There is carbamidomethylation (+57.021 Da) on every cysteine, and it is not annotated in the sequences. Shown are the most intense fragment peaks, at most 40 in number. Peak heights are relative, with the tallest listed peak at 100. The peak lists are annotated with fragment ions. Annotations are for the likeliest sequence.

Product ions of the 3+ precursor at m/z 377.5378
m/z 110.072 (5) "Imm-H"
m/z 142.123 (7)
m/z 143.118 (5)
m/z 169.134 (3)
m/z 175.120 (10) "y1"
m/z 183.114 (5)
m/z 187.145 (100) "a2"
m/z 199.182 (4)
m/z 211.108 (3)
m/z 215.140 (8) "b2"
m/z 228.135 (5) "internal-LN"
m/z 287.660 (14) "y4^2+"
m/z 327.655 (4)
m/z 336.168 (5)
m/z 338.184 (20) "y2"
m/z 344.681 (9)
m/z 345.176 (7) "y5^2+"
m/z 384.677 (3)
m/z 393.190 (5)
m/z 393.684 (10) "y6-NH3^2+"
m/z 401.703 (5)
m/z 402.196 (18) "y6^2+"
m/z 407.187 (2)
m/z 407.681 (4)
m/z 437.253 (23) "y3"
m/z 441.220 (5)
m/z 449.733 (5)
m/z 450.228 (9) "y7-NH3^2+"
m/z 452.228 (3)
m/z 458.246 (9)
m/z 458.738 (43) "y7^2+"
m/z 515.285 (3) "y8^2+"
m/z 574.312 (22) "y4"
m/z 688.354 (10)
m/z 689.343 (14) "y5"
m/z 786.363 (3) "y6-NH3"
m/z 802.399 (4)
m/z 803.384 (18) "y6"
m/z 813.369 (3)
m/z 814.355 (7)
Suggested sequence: TILNN(deam)HVYR
P(correct): 55%
Not ruled out: TILN(deam)NHVYR, 45%
Too few site-determining ions to place the modification firmly.
Taxon: Homo sapiens

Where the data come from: Organism(s): Homo sapiens. The fragments were produced by HCD.